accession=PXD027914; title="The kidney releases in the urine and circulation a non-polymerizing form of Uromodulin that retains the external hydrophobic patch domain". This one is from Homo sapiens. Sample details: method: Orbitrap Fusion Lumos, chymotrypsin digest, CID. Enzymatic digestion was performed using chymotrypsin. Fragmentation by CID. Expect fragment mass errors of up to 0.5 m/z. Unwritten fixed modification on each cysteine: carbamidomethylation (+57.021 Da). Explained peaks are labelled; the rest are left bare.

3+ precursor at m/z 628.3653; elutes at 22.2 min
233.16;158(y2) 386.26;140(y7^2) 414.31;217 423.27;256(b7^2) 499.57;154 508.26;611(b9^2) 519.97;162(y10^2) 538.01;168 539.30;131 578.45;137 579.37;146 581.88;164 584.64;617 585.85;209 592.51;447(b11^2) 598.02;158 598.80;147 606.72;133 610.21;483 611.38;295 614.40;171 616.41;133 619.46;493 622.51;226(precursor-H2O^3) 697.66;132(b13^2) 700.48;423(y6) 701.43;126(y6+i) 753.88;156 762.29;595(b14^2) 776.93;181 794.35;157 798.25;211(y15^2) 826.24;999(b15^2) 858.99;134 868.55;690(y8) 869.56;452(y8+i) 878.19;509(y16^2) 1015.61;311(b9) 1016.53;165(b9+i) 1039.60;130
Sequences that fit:
1. KCKVSNKGLPAPIEKTI - confident, 99%
Elemental formula: C83H147N23O24S
Explained intensity: 58%
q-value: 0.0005
Source protein: Immunoglobulin heavy constant gamma 2 (IGHG2, P01859)
Position in protein: 199-215
Protein's organism: Homo sapiens
Precursor neutral mass: 1882.074 Da
Specificity: one end was not made by the enzyme
Order not fixed by the main ion series: K3-K7, G8-L9, P12-I13, T16-I17